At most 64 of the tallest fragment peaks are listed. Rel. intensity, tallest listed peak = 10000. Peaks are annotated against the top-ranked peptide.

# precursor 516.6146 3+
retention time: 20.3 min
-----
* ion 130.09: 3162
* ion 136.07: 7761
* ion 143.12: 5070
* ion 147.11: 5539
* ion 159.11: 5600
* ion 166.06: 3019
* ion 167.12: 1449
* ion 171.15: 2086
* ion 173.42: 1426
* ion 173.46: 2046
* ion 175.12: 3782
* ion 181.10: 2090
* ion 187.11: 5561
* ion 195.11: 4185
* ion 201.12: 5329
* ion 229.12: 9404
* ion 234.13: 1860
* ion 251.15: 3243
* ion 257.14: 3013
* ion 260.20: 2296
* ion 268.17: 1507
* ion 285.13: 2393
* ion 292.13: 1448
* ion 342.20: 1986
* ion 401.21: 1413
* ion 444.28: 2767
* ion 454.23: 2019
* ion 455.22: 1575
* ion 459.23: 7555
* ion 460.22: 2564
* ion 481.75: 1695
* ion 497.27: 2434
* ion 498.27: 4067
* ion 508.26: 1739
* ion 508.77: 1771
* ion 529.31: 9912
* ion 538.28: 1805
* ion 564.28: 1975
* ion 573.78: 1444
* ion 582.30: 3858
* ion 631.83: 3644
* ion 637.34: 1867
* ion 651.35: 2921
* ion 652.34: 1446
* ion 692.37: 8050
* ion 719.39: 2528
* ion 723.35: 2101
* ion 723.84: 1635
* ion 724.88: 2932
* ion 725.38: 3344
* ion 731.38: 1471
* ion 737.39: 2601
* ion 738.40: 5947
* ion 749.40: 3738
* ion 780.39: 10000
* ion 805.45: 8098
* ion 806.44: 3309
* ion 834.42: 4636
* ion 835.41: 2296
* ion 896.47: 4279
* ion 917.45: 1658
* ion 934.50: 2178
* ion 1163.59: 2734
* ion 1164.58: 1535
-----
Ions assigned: 130.09: y1-NH3, 147.11: y1, 159.11: a2, 187.11: b2, 260.20: y2, 268.17: b3-H2O, 444.28: y4, 481.75: y9++, 573.78: y11-NH3++, 582.30: y11++, 631.83: y12++, 719.39: y7, 724.88: y14++, 725.38: y14++ iso1, 834.42: y8, 1163.59: y11
Likeliest peptide: VSVVSNKDTSSPSLK
Est. probability: 99%
Other candidates: none
Modified residues: none | Calculated monoisotopic mass: 1546.8203 Da | Backbone bonds with an ion: 10 of 14 | Protein match: Lipoprotein (HMPREF0397_1916, D5RFD1) | Species: Fusobacterium nucleatum | Observed mass: 1546.822 Da

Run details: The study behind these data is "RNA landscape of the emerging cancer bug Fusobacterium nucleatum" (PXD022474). Sample source (organism): Fusobacterium nucleatum subsp. nucleatum ATCC 23726. Sample details: strain: ATCC 23726. Enzyme used for proteolysis: trypsin. Acquisition: HCD on Orbitrap Fusion.